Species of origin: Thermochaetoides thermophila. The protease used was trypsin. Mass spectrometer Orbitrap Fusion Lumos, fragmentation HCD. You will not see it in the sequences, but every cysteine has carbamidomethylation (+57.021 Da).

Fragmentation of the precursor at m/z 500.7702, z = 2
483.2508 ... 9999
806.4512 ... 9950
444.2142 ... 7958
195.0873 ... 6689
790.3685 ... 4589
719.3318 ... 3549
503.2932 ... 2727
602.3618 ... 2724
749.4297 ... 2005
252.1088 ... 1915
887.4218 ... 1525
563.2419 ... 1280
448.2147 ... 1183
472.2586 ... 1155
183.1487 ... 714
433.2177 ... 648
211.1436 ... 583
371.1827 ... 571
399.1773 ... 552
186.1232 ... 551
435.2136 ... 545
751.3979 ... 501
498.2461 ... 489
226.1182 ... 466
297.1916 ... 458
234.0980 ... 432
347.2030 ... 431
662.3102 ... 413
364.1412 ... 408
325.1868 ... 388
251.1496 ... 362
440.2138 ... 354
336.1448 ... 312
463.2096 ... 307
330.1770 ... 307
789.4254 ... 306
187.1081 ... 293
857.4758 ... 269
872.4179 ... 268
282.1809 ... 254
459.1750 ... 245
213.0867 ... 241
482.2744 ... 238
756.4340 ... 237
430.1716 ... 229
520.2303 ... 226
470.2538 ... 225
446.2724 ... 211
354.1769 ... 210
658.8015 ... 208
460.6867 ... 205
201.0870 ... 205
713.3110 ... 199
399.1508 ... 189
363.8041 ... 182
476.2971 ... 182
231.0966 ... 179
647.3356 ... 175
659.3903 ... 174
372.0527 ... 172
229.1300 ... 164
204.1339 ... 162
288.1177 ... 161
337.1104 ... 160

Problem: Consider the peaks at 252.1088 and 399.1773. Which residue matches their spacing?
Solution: Measured gap 147.0685 versus residue mass 147.0684: a match to phenylalanine (F).

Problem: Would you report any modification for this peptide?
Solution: The answer is no.

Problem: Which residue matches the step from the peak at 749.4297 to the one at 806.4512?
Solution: The spacing comes out at 57.0215. That corresponds to glycine (G), residue mass 57.0215.

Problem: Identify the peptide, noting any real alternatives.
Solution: GHGFVGVTAR, 0.99

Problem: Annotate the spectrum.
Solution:
- y3 +TAR, 347.2030
- y4 +V, 446.2724
- y5 +G, 503.2932
- y6 +V, 602.3618
- y7 +F, 749.4297
- y8 +G, 806.4512
- y9²⁺ +H, 472.2586
- b2 +GH, 195.0873
- b3 +G, 252.1088
- b4 +F, 399.1773
- b5 +V, 498.2461
- y2-NH3, 229.1300
- y3-NH3, 330.1770
- y8-NH3, 789.4254
- b3-H2O, 234.0980
- a4, 371.1827
- a5, 470.2538